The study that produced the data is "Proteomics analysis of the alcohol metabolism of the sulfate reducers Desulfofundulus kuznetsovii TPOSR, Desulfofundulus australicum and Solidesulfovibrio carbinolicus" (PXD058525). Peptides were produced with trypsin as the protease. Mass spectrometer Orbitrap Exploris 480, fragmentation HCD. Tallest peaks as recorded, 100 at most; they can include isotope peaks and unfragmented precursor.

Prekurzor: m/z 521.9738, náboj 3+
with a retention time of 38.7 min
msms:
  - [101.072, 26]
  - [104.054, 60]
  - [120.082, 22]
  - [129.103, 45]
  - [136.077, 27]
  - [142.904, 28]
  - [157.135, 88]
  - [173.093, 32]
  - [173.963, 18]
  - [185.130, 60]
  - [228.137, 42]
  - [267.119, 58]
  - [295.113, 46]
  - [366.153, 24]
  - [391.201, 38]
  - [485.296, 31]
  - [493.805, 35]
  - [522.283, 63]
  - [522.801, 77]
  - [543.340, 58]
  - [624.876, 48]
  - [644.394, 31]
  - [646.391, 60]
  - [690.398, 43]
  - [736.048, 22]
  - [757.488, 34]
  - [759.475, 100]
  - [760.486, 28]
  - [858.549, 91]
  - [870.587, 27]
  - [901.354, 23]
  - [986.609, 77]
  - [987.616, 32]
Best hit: LAMYVQVLETLKR (0.99)
Modified residues: none; Calculated monoisotopic mass: 1562.8854 Da; Explained intensity: 70%; Backbone bonds with an ion: 7 of 12; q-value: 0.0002; From protein: Redox-sensing transcriptional repressor Rex (rex, A0A4P6HI90); Precursor neutral mass: 1562.900 Da; Residues whose order the peaks leave open: L1-A2, E9-R13
Ion assignments: 646.39 is y5; 759.48 is y6 +L; 858.55 is y7 +V; 986.61 is y8 +Q; 493.81 is y8++; 543.34 is y9++ +V; 624.88 is y10++ +Y; 690.40 is y11++ +M; 185.13 is b2 +LA; 485.30 is y8-NH3++; 157.14 is a2; 228.14 is int VQ; 267.12 is int MY-CO; 295.11 is int MY; 366.15 is int AMY; 391.20 is int YVQ; 101.07 is imm Q; 104.05 is imm M; 136.08 is imm Y; 987.62 is y8 M+1